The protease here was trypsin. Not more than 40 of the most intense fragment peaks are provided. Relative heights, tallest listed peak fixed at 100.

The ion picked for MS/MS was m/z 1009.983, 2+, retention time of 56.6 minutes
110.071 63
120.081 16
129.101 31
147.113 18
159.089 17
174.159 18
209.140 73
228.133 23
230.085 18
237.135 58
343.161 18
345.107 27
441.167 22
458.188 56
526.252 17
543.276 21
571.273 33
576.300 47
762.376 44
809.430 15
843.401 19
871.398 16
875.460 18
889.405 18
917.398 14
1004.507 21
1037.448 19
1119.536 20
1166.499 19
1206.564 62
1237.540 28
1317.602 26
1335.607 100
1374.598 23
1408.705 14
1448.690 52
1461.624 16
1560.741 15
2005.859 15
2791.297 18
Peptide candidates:
  LNDDLIESDELWSNDLK - secure, 99%
Cleavages seen: 12 of 16
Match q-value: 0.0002
Measured neutral mass: 2017.951 Da
Residues whose order the peaks leave open: L1-N2, S13-L16
Fragment ions:
  147.11 y1
  576.30 y5
  762.38 y6
  875.46 y7
  1004.51 y8
  1119.54 y9
  1206.56 y10
  1335.61 y11
  1448.69 y12
  228.13 b2
  343.16 b3
  458.19 b4
  571.27 b5
  129.10 y1-H2O
  1317.60 y11-H2O
  543.28 a5
  345.11 internal-NDD
  159.09 immonium W